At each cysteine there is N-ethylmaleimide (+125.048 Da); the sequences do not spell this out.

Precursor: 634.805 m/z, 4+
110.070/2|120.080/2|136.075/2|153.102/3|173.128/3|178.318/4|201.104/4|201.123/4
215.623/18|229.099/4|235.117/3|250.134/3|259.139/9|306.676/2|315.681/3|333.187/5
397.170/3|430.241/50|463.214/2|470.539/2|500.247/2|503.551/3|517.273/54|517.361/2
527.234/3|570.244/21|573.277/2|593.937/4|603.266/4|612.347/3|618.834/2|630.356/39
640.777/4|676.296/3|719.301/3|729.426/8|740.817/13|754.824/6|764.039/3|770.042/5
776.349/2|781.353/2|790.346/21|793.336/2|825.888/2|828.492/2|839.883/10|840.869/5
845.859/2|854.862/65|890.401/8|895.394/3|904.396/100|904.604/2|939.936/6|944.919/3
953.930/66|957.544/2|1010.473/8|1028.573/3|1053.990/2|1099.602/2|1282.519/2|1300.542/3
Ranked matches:
1) PMPHQSDFSSWHAAEVVLSPTGR 0.99
Calculated monoisotopic mass: 2535.1965 Da | Explained intensity: 88% | Bond coverage: 13 of 22 | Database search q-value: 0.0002 | Protein's organism: Rhodotorula toruloides | Order not fixed by the main ion series: P1-M2, P3-H4, Q5-D7, F8-W11, T21-R23
Fragment ions: 110.070 is imm(H); 120.080 is imm(F); 173.128 is internal LS-CO; 201.104 is a2; 201.123 is internal LS; 215.623 is y4++; 229.099 is b2; 235.117 is internal PH; 250.134 is y5-H2O++; 259.139 is y5++; 306.676 is y6-H2O++; 315.681 is y6++; 333.187 is y3; 397.170 is b7++; 430.241 is y4; 463.214 is b4; 500.247 is y5-NH3; 503.551 is b13+++; 517.273 is y5; 527.234 is b14+++; 570.244 is b15+++; 603.266 is b16+++; 612.347 is y6-H2O; 618.834 is y12++; 630.356 is y6; 719.301 is b12++; 729.426 is y7; 754.824 is b13++; 770.042 is y21+++; 790.346 is b14++; 793.336 is b7; 828.492 is y8; 845.859 is b15-H2O++; 854.862 is b15++; 895.394 is b16-H2O++; 904.396 is b16++; 944.919 is b17-H2O++; 953.930 is b17++; 957.544 is y9; 1010.473 is b18++; 1028.573 is y10; 1053.990 is b19++; 1099.602 is y11; 1282.519 is b11-H2O; 1300.542 is b11

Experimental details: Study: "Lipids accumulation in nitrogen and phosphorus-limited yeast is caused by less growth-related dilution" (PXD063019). The study covers Yarrowia lipolytica and Rhodotorula toruloides. Recorded for this sample: strain: IFO0880; material: cells; method: label-free data-dependent acquisition, Orbitrap Fusion Lumos. Enzyme used for proteolysis: trypsin. Fragmentation | HCD.